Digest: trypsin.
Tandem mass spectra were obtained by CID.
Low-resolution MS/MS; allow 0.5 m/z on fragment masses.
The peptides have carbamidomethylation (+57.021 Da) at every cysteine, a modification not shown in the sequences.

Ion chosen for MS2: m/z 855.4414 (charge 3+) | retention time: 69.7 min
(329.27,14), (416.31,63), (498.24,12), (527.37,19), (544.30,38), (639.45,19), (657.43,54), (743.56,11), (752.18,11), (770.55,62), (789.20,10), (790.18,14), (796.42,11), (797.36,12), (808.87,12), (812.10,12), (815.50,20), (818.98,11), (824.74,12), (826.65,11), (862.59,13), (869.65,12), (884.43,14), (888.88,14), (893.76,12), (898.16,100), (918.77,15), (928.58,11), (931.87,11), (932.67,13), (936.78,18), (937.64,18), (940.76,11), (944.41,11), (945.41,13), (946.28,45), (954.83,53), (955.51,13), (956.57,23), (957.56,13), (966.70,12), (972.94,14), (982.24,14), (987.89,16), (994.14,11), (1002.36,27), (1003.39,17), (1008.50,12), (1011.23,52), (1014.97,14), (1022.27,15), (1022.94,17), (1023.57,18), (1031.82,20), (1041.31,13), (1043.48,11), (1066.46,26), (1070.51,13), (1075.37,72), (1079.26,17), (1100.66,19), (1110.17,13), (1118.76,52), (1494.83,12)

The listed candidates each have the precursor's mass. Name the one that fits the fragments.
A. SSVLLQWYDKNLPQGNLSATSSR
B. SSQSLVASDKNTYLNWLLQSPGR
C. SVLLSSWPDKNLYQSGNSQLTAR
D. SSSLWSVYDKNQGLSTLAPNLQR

(B)

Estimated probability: 99%
Peak labels: {"329.27": "y3", "416.31": "y4", "544.30": "y5", "657.43": "y6", "770.55": "y7", "956.57": "y8", "1070.51": "y9", "982.24": "y17 2+", "1031.82": "y18 2+", "826.65": "y22 3+", "1494.83": "b14", "898.16": "b16 2+", "954.83": "b17 2+", "1011.23": "b18 2+", "1075.37": "b19 2+", "1118.76": "b20 2+", "639.45": "y6-H2O", "937.64": "y16-H2O 2+", "1079.26": "y19-H2O 2+", "946.28": "y16 2+ or b17-NH3 2+", "957.56": "y8 isotope"}